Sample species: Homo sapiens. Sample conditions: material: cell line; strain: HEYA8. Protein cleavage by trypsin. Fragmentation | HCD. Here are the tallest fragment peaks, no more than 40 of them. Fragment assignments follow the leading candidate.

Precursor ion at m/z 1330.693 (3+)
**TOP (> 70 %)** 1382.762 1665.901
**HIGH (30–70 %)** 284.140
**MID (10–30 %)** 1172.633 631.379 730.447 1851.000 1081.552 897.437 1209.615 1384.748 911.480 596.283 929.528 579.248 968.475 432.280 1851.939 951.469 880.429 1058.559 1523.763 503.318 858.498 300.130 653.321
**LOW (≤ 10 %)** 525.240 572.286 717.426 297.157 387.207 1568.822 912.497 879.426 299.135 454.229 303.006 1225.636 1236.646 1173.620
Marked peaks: 432.28 [y4], 503.32 [y5], 631.38 [y6], 730.45 [y7], 858.50 [y8], 929.53 [y9], 1172.63 [y11], 1382.76 [y13], 1568.82 [y14], 1665.90 [y15], 1851.00 [y17], 300.13 [b4], 525.24 [b6], 596.28 [b7], 897.44 [b10], 968.48 [b11], 1081.55 [b12], 1209.62 [b13], 1523.76 [b16], 912.50 [y9-NH3], 579.25 [b7-NH3], 879.43 [b10-H2O], 880.43 [b10-NH3], 951.47 [b11-NH3], 284.14 [int(PW)], 297.16 [int(PQA)], 387.21 [int(C[+57.0215]LL)], 454.23 [int(PLNE)], 653.32 [int(PLNEAQ)]
Best hit: GAGNPQASTLALQSNITQC[+57.0215]LLGQPWPLNEAQVQASVVK isolated at M+1 [high]
Modifications: carbamidomethylation on C19 | Molecular formula: C173H282N50O56S | Calculated mass: 3988.0476 Da | Matched intensity: 85% | Cleavages seen: 19 of 37 | From protein: Treacle protein (TCOF1, Q13428) | Taxon: Homo sapiens | Stretches of unproven order: G1-N4, P5-Q6, S8-L10, S14-I16, T17-L21, G22-Q23, P26-L27, N28-E29, S35-K38